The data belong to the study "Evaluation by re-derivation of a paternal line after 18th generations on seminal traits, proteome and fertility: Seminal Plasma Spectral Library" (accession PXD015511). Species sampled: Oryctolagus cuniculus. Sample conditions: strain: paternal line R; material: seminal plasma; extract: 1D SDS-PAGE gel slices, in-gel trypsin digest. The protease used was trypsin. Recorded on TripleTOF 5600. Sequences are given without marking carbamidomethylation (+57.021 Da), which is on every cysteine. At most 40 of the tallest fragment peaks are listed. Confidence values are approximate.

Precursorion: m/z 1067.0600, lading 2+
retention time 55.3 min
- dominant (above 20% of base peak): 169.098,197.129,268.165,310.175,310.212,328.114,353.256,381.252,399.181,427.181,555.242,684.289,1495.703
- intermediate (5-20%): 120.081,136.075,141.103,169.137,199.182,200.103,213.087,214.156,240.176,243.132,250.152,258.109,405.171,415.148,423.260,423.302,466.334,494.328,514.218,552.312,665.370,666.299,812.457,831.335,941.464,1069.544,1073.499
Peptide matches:
1) APVILGSPDDVQEFLEIYK (secure)
PTMs: none
Molecular formula: C99H153N21O31
Calculated mass: 2132.1041 Da
Share of listed intensity explained: 73%
Backbone bonds with an ion: 10 of 18
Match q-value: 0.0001
Protein: Fructose-1,6-bisphosphatase 1 (FBP1, P00637)
Order not shown by the fragments: A1-P2, G6-S7, P8-V11, Q12-E13, F14-L15, Y18-K19
Ions assigned: F immonium at 120.081, Y immonium at 136.075, a2 at 141.103, b2 at 169.098, PV internal at 197.129, PD internal at 213.087, LE internal at 243.132, b3-H2O at 250.152, QE internal at 258.109, b3 at 268.165, y2 at 310.175, PVI internal at 310.212, PDD internal at 328.114, a4 at 353.256, b4 at 381.252, SPDD internal at 415.148, y3 at 423.260, PDDV internal at 427.181, b5 at 494.328, y4 at 552.312, PDDVQ internal at 555.242, y6 at 812.457, y8 at 1069.544, y12 at 1495.703